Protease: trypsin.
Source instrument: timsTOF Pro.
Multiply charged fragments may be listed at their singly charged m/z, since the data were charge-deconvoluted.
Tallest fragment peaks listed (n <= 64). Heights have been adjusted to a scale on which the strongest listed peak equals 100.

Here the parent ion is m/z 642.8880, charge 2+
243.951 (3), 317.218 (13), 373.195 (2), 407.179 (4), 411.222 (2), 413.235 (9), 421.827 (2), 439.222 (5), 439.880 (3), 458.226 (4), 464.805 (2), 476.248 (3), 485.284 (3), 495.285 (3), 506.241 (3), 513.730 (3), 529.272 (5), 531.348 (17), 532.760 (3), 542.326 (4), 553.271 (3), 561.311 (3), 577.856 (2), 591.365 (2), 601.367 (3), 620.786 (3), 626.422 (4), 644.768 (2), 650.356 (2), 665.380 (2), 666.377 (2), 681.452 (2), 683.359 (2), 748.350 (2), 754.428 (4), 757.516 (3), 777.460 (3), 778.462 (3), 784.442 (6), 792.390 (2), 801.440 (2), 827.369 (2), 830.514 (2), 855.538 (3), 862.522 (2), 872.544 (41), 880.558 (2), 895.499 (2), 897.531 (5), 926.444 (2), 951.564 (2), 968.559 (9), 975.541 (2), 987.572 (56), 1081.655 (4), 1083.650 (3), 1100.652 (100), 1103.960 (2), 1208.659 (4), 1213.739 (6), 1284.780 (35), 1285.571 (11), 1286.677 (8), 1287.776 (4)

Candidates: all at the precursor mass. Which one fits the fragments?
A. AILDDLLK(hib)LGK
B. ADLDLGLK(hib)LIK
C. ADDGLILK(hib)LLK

Choice A, AILDDLLK(hib)LGK. Matches (b and y ions) = 11 for A, 2 for B and 1 for C.

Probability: 90%
Annotated peaks: y3 at 317.218, y4 at 531.348, y6 at 757.516, y7 at 872.544, y8 at 987.572, y9 at 1100.652, y10 at 1213.739, b4 at 413.235, b7 at 754.428, b8 at 968.559, b9 at 1081.655, y8-H2O++ at 485.284, y9-NH3++ at 542.326, p at 1284.780